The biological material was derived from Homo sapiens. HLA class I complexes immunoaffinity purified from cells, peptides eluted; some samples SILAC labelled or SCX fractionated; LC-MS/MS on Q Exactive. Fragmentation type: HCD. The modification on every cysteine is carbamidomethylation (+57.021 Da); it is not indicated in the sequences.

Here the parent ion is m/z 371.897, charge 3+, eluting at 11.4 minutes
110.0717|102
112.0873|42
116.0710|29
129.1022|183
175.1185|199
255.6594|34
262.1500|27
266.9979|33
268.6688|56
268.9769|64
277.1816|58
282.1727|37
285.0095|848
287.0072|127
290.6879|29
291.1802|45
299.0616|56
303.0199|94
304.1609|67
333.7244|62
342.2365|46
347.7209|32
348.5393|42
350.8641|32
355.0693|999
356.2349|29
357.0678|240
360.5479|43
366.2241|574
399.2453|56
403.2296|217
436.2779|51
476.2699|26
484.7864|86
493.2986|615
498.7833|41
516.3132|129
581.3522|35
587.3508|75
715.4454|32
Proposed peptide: KNRKAIVER
Confidence: firm, 99%
Modifications: none; Formula: C47H88N18O13; Monoisotopic mass: 1112.6778 Da; Protein: Large ribosomal subunit protein eL32 (RPL32, P62910); Species: Homo sapiens; Residues whose order the peaks leave open: none
What each peak is:
110.0717|102 none
112.0873|42 imm(R-NH3)
116.0710|29 none
129.1022|183 none
175.1185|199 y1
255.6594|34 b4-NH3++
262.1500|27 none
266.9979|33 none
268.6688|56 none
268.9769|64 none
277.1816|58 none
282.1727|37 none
285.0095|848 none
287.0072|127 none
290.6879|29 b5-H2O++
291.1802|45 b5-NH3++
299.0616|56 none
303.0199|94 none
304.1609|67 y2
333.7244|62 none
342.2365|46 none
347.7209|32 b6-NH3++
348.5393|42 none
350.8641|32 none
355.0693|999 none
356.2349|29 b6++
357.0678|240 none
360.5479|43 none
366.2241|574 precursor-NH3+++
399.2453|56 b3
403.2296|217 y3
436.2779|51 y7++
476.2699|26 none
484.7864|86 y8-NH3++
493.2986|615 y8++
498.7833|41 none
516.3132|129 y4
581.3522|35 b5-NH3
587.3508|75 y5
715.4454|32 y6